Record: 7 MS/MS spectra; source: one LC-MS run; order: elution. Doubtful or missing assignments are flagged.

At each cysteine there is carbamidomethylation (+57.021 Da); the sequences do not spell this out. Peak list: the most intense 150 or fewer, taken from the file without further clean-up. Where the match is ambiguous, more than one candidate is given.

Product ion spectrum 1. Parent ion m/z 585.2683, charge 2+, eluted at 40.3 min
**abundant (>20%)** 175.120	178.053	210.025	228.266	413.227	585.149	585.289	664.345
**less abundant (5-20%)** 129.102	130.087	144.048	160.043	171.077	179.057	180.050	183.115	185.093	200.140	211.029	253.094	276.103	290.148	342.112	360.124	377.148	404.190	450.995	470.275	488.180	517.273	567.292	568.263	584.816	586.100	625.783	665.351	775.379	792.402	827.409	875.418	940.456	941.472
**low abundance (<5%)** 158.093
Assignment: ETM[Oxidation]QFLNDR
Confidence: 0.98
Calculated monoisotopic mass: 1168.5183 Da
Matched intensity: 24%
Bonds covered: 6 of 8
Fragment ions: 175.120 -> y1 +R, 290.148 -> y2 +D, 404.190 -> y3 +N, 517.273 -> y4 +L, 664.345 -> y5 +F, 792.402 -> y6 +Q, 158.093 -> y1-NH3, 775.379 -> y6-NH3, 360.124 -> b3-H2O, 488.180 -> b4-H2O, 377.148 -> internal TM[Oxidation]Q, 665.351 -> y5 iso1

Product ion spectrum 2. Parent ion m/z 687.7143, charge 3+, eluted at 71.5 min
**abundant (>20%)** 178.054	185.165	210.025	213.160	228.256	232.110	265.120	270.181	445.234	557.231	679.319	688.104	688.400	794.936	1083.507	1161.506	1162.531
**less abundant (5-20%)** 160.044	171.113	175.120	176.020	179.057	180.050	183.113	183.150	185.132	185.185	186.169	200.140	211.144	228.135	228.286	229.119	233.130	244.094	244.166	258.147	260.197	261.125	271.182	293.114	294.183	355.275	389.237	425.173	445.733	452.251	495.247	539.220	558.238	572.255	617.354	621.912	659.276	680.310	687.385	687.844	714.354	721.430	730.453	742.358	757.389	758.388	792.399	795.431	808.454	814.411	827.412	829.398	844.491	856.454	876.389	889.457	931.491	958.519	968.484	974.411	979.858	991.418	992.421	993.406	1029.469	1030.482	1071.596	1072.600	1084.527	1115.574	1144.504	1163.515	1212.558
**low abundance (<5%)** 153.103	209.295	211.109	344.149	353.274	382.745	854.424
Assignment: AKATTPYEKLNNIDLELK
Confidence: 0.90
Calculated monoisotopic mass: 2060.1154 Da
Matched intensity: 12%
Bonds covered: 8 of 17
Fragment ions: 260.197 -> y2 +LK, 389.237 -> y3 +E, 617.354 -> y5 +DL, 844.491 -> y7 +NI, 958.519 -> y8 +N, 1071.596 -> y9 +L, 794.936 -> y13^2, 931.491 -> y16^2 +ATT, 200.140 -> b2 +AK, 183.113 -> b2-NH3, 228.135 -> b5-H2O^2, 795.431 -> y13^2 iso1, 1072.600 -> y9 iso1

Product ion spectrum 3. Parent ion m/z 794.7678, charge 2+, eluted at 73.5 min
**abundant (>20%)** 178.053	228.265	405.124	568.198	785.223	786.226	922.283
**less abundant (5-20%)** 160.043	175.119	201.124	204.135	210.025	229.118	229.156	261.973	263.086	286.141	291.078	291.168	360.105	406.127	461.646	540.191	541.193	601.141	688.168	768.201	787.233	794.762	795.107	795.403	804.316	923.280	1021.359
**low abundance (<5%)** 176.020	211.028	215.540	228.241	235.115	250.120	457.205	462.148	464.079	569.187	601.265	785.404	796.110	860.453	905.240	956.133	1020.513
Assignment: no reliable match

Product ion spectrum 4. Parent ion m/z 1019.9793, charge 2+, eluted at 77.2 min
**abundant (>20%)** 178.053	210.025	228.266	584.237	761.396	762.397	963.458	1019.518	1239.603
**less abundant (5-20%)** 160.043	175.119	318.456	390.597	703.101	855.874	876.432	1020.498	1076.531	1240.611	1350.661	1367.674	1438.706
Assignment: QSAENAAQYISDPQFVDR
Confidence: 0.90
Calculated monoisotopic mass: 2037.9392 Da
Matched intensity: 56%
Bonds covered: 8 of 17
Fragment ions: 175.119 -> y1 +R, 761.396 -> y6, 876.432 -> y7 +D, 963.458 -> y8 +S, 1076.531 -> y9 +I, 1239.603 -> y10 +Y, 1367.674 -> y11 +Q, 1438.706 -> y12 +A, 584.237 -> b6-NH3, 762.397 -> y6 iso1, 1240.611 -> y10 iso1

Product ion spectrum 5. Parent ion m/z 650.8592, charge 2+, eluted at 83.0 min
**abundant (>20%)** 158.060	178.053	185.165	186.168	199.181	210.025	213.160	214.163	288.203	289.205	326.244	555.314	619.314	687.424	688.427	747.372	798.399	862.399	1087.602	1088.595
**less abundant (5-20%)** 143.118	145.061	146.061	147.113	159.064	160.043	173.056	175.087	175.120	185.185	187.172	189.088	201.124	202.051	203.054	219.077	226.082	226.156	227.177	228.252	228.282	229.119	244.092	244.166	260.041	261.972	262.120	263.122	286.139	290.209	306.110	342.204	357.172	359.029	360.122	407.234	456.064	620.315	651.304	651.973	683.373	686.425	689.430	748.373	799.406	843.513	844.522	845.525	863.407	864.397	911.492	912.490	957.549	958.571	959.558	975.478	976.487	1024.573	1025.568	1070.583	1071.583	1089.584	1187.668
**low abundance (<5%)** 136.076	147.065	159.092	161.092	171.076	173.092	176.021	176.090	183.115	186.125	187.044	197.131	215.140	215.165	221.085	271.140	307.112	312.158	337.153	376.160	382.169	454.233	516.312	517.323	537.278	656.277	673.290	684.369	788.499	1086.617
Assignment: LVLIDGAPDM[Oxidation]LK
Confidence: 0.65
Fragment ions: 147.113 -> y1 +K, 407.234 -> y3 +M[Oxidation]L, 619.314 -> y5 +PD, 747.372 -> y7 +GA, 862.399 -> y8 +D, 975.478 -> y9 +I, 213.160 -> b2 +LV, 326.244 -> b3 +L, 555.314 -> y5-CH4SO, 683.373 -> y7-CH4SO, 798.399 -> y8-CH4SO, 1024.573 -> y10-CH4SO, 185.165 -> a2, 244.092 -> internal DGA, 286.139 -> internal IDG, 342.204 -> internal LID, 360.122 -> internal PDM[Oxidation], 186.168 -> a2 iso1, 187.172 -> a2 iso2, 214.163 -> b2 iso1, 215.165 -> b2 iso2, 620.315 -> y5 iso1, 748.373 -> y7 iso1, 799.406 -> y8-CH4SO iso1, 863.407 -> y8 iso1, 976.487 -> y9 iso1, 1025.568 -> y10-CH4SO iso1

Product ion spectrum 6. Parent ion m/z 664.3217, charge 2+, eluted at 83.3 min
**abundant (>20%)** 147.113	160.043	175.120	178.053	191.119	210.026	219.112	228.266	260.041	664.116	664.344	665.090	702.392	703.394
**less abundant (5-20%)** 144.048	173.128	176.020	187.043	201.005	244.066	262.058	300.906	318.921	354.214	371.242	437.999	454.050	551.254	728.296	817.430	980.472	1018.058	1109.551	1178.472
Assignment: AFEYDPSFPVR
Confidence: 0.95
Calculated monoisotopic mass: 1326.6245 Da
Matched intensity: 33%
Bonds covered: 6 of 10
Fragment ions: 175.120 -> y1 +R, 371.242 -> y3 +PV, 702.392 -> y6 +PSF, 817.430 -> y7 +D, 980.472 -> y8 +Y, 219.112 -> b2 +AF, 354.214 -> y3-NH3, 191.119 -> a2, 703.394 -> y6 iso1

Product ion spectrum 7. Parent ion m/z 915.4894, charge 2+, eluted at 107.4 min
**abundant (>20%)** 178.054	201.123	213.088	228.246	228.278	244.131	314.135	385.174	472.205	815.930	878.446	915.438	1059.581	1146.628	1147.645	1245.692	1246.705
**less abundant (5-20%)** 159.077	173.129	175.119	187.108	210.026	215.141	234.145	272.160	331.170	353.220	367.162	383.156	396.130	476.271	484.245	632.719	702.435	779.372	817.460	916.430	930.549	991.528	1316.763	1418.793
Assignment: ISPDTAVSELDLLELSK
Confidence: 0.99
Calculated monoisotopic mass: 1828.9670 Da
Matched intensity: 37%
Bonds covered: 9 of 16
Fragment ions: 234.145 -> y2 +SK, 476.271 -> y4 +EL, 702.435 -> y6 +LL, 817.460 -> y7 +D, 930.549 -> y8 +L, 1059.581 -> y9 +E, 1146.628 -> y10 +S, 1245.692 -> y11 +V, 201.123 -> b2 +IS, 173.129 -> a2, 272.160 -> internal TAV, 314.135 -> internal PDT, 385.174 -> internal PDTA, 1246.705 -> y11 iso1

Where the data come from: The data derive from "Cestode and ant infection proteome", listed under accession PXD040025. The sample under study is from Temnothorax nylanderi. Digestion enzyme: trypsin. The peptide ions were fragmented by HCD; the mass spectrometer was Q Exactive HF.